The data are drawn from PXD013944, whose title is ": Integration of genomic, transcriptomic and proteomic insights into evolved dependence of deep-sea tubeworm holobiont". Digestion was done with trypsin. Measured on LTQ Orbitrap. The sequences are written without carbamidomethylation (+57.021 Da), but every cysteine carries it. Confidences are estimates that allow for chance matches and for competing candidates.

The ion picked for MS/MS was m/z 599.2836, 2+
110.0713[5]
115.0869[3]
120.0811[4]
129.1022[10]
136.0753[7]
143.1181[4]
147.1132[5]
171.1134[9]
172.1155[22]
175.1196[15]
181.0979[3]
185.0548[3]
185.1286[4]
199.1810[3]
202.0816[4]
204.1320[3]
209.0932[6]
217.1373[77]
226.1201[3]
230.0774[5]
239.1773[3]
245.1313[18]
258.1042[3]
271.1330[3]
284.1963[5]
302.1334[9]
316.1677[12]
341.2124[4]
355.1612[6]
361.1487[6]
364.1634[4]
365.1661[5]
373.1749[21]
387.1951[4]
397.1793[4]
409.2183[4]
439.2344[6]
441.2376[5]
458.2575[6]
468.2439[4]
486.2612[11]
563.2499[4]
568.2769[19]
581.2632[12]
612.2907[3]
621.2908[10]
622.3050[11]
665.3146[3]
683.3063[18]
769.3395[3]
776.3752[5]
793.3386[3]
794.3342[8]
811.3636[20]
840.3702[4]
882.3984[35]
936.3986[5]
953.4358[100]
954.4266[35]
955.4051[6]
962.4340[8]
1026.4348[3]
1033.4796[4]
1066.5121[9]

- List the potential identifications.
  MIAAQDETYR
Assignment confidence: 0.99

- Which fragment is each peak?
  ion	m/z
imm. Y	136.0753
y1	175.1196
internal-IA	185.1286
a2	217.1373
b2	245.1313
b3	316.1677
y6-H2O++	397.1793
y3	439.2344
y4	568.2769
b6-H2O	612.2907
y5	683.3063
y6-H2O	793.3386
y6-NH3	794.3342
y6	811.3636
y7	882.3984
y8-NH3	936.3986
y8	953.4358
y9	1066.5121